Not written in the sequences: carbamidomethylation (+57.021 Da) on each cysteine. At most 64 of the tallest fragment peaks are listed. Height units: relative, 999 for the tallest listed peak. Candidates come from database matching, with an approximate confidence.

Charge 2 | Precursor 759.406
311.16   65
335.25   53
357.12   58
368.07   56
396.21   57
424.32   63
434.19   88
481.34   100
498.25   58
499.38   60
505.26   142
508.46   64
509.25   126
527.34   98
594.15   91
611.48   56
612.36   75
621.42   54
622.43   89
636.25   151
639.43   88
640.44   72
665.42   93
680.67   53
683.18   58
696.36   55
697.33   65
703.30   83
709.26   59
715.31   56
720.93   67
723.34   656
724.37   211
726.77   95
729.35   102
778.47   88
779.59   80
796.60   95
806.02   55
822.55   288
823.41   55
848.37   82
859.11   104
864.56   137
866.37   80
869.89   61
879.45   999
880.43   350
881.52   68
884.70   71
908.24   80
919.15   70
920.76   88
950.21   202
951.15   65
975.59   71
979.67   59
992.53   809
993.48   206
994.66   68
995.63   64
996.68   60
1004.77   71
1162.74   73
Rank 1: IGANGILGVSMAVCR (secure)
Calculated monoisotopic mass: 1516.7854 Da
Cleavages seen: 9 of 14
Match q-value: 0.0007
Order not fixed by the main ion series: I1-N4, G5-I6, C14-R15
Assignments:
335.25  y_2
396.21  b_5-NH3
434.19  y_3
498.25  a_6
505.26  y_4
508.46  b_6-H2O
509.25  b_6-NH3
621.42  b_7-H2O
622.43  b_7-NH3
636.25  y_5
639.43  b_7
665.42  y_13-H2O^2
696.36  b_8
723.34  y_6
724.37  y_6+i
778.47  b_9-NH3
822.55  y_7
823.41  y_7+i
864.56  b_10-H2O
879.45  y_8
880.43  y_8+i
975.59  y_9-NH3
992.53  y_9
993.48  y_9+i
1162.74  y_11

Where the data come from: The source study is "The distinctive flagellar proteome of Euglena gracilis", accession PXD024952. The sample was prepared from Euglena gracilis. Recorded for this sample: strain: Z1; medium: Hutner's medium; material: flagellar fraction. Cleavage enzyme: trypsin. Tandem mass spectra were obtained on LTQ Orbitrap Velos by means of CID fragmentation. Fragment m/z values are accurate only to about 0.5.